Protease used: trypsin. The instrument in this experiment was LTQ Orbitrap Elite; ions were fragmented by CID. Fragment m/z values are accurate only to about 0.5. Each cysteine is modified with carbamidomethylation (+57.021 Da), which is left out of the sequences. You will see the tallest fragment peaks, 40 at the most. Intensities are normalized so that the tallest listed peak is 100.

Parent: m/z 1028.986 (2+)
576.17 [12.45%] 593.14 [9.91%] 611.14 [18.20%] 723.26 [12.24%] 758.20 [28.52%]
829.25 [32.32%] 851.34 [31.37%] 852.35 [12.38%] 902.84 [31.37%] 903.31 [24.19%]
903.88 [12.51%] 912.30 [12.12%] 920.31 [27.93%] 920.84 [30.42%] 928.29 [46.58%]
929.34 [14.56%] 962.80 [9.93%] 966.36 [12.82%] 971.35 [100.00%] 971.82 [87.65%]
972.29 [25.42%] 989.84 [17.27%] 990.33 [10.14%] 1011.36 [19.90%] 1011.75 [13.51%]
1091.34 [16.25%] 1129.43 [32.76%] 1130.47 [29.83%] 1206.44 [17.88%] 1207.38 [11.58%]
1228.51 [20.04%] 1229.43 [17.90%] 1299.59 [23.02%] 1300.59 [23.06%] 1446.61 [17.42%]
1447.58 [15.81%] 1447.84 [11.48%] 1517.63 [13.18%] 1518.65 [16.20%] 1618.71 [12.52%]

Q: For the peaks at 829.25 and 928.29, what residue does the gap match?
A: With a residue mass of 99.07, valine (V) matches the gap of 99.04.

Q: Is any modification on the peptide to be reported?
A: No reportable modification.

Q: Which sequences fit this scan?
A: DHGETAFAVYDKFSVGDAK (confidence 99%)

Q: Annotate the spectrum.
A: [(576.17, "y6"), (593.14, "b6-H2O"), (611.14, "b6"), (723.26, "y7"), (758.20, "b7"), (829.25, "b8"), (851.34, "y8"), (852.35, "y8 13C"), (902.84, "y17++"), (920.84, "b17++"), (928.29, "b9"), (929.34, "b9 13C"), (966.36, "y9"), (971.35, "y18++"), (1091.34, "b10"), (1129.43, "y10"), (1206.44, "b11"), (1207.38, "b11 13C"), (1228.51, "y11"), (1229.43, "y11 13C"), (1299.59, "y12"), (1300.59, "y12 13C"), (1446.61, "y13"), (1447.58, "y13 13C"), (1517.63, "y14"), (1618.71, "y15")]